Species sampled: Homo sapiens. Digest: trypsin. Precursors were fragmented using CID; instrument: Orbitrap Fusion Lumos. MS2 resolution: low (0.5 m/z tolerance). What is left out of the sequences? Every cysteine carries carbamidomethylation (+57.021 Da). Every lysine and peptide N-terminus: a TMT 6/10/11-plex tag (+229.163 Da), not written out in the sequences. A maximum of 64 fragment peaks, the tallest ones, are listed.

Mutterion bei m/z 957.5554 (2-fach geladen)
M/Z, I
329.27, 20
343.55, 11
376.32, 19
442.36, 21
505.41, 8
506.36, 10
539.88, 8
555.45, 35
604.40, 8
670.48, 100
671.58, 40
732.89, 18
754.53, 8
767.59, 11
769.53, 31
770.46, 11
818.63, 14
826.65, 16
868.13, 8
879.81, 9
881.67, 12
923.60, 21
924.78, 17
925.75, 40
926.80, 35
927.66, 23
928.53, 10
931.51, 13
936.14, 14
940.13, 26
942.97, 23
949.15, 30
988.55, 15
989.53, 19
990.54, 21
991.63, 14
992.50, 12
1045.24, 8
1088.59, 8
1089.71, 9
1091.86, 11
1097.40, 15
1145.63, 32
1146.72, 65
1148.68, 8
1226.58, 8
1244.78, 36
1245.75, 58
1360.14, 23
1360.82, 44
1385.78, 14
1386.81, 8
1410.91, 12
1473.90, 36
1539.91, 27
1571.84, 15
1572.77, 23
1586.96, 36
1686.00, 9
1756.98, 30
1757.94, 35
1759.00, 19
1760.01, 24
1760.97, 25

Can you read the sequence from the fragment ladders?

For the precursor at m/z 957.5554 in charge state 2+, the neutral mass is 1913.096 Da.

y series, read from the C-terminus, starting from water plus a proton (19.018):
y1 376.32: +357.30 = K(+229.16)
y2 505.41: +129.09 = E
y3 604.40: +98.99 = V
y4 767.59: +163.19 = Y
y 1088.59: +321.00 = residues not identified by this step
y 1145.63: +57.04 = G
y 1244.78: +99.15 = V
Gap from the last y ion to MH+: 669.32 = residues not identified by this step

b ions in order from the N-terminus, measured from a proton (1.007):
b1 329.27: +328.26 = V with the terminal +229.16
b2 442.36: +113.09 = L/I
b3 555.45: +113.09 = L/I
b4 670.48: +115.03 = D
b5 769.53: +99.05 = V
b6 826.65: +57.12 = G
b7 927.66: +101.01 = T

The complement of y 767.59 lies 219.86 from b 927.66: tentatively G + Y, order unknown

Combined: VLLDVGT[219.86 Da]YVEK. These steps give only the mass of each gap. I and L are not distinguished.

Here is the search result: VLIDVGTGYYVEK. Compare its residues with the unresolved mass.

Gap 219.86 -> GY (220.085)
The peptide's calculated mass is 1913.092 Da.

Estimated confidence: 0.99
Peak assignments:
y1: 376.32
y2: 505.41
y3: 604.40
y4: 767.59
y7: 1088.59
y8: 1145.63
y9: 1244.78
b1: 329.27
b2: 442.36
b3: 555.45
b4: 670.48
b5: 769.53
b6: 826.65
b7: 927.66
y9-H2O: 1226.58
b4+i: 671.58
b5+i: 770.46
b7+i: 928.53